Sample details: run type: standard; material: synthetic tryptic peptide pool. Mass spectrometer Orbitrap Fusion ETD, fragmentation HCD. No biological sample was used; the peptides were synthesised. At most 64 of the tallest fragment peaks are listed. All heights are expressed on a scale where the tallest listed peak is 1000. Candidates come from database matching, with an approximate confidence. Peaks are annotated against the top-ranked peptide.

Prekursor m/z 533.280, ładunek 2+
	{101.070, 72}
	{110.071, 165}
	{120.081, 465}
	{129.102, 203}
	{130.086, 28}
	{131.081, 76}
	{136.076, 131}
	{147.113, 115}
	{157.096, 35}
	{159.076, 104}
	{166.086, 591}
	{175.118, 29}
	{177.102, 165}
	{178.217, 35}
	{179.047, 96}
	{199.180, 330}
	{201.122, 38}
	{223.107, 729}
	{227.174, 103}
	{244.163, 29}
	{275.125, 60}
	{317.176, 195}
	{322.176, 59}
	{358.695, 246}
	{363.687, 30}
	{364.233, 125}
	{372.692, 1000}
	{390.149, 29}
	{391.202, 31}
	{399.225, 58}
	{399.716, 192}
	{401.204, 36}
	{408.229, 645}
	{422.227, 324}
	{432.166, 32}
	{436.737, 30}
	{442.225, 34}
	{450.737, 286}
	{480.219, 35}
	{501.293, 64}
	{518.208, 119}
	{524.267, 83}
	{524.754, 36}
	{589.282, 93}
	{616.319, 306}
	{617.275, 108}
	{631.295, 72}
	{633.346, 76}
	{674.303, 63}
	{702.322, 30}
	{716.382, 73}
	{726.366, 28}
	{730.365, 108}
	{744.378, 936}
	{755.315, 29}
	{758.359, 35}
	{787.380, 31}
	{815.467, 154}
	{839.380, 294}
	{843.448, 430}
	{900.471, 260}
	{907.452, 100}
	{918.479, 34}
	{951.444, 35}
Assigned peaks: 166.09 = y1 +F, 223.11 = y2 +G, 322.18 = y3 +V, 702.32 = y6 +HDQ, 839.38 = y7 +H, 227.17 = b2 +LI, 364.23 = b3 +H, 501.29 = b4 +H, 616.32 = b5 +D, 744.38 = b6 +Q, 372.69 = b6^2, 843.45 = b7 +V, 422.23 = b7^2, 900.47 = b8 +G, 450.74 = b8^2, 726.37 = b6-H2O, 363.69 = b6-H2O^2, 442.23 = b8-NH3^2, 199.18 = a2, 716.38 = a6, 524.27 = parent-H2O^2, 129.10 = internal-VG-CO, 157.10 = internal-VG, 275.13 = internal-HH, 390.15 = internal-HHD, 480.22 = internal-HDQV, 518.21 = internal-HHDQ, 101.07 = immonium Q, 110.07 = immonium H, 120.08 = immonium F
Candidates, best first:
  LIHHDQVGF (99%)
Intensity explained: 69% | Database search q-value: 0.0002 | Measured neutral mass: 1064.545 Da | Peptide ends: one end was not made by the enzyme